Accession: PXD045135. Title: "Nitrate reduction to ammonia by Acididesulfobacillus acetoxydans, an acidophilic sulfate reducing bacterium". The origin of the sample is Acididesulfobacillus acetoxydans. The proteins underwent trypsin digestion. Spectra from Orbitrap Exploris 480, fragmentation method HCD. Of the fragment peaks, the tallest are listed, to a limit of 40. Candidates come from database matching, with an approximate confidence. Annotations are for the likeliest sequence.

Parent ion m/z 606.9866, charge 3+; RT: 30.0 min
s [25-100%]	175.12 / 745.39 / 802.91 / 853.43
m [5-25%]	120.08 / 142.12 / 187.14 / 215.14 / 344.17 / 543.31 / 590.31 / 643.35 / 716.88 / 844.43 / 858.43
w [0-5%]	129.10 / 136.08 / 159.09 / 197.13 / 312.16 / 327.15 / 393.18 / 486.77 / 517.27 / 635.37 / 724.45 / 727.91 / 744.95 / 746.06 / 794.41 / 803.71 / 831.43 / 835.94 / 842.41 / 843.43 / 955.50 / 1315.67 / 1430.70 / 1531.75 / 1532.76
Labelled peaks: 175.12 [y1 +R] | 517.27 [y4 +NLD] | 486.77 [y8++] | 543.31 [y9++ +I] | 643.35 [y11++ +AE] | 716.88 [y12++ +F] | 745.39 [y13++ +G] | 802.91 [y14++ +D] | 853.43 [y15++ +T] | 215.14 [b2 +IT] | 842.41 [y7-NH3] | 955.50 [y8-NH3] | 844.43 [y15-H2O++] | 197.13 [b2-H2O] | 312.16 [b3-H2O] | 187.14 [a2] | 120.08 [immonium F]
Best match: ITDGFAEILGRENLDR (confidence 99%)
Modified residues: none; Molecular formula: C78H127N23O27; Explained intensity: 78%; Bonds covered: 9 of 15; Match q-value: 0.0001; Source protein: Asp23 family (DEACI_0845, A0A8S0XCQ5); Position in protein: 41-56; Stretches of unproven order: A6-E7, L9-E12, N13-D15